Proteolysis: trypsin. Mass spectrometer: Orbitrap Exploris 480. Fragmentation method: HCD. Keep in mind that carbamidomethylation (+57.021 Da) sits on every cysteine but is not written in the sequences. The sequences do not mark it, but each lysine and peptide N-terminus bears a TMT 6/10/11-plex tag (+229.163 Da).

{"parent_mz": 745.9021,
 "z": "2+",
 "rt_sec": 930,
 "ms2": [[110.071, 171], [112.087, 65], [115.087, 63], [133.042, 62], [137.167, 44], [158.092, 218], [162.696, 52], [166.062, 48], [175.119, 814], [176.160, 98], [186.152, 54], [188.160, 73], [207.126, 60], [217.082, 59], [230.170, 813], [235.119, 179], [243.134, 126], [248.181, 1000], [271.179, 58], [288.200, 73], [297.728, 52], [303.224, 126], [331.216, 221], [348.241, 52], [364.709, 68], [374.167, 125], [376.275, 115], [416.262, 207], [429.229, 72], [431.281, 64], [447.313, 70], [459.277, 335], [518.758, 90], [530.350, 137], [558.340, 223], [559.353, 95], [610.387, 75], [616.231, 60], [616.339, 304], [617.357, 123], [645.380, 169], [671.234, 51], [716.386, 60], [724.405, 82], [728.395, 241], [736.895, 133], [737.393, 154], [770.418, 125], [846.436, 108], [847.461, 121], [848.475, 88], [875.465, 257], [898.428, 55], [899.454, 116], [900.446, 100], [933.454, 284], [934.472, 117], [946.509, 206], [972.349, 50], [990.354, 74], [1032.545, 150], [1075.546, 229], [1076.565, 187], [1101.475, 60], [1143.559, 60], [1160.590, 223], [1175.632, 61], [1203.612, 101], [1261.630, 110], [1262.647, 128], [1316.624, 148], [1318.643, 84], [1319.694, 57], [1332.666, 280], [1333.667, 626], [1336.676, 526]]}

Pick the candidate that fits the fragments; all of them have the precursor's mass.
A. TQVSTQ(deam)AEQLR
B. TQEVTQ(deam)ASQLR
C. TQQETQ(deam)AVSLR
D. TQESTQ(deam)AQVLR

Answer: A, TQVSTQ(deam)AEQLR.

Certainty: 0.98
Assignments:
- 112.087: R-NH3 immonium
- 158.092: y1-NH3
- 175.119: y1
- 230.170: tag ion
- 271.179: y2-NH3
- 288.200: y2
- 303.224: a1
- 331.216: b1
- 416.262: y3
- 431.281: a2
- 459.277: b2
- 530.350: a3
- 558.340: b3
- 616.339: y5
- 645.380: b4
- 736.895: parent-H2O++
- 737.393: parent-NH3++
- 846.436: y7
- 875.465: b6
- 933.454: y8
- 946.509: b7
- 1032.545: y9
- 1075.546: b8
- 1143.559: y10-NH3
- 1160.590: y10
- 1203.612: b9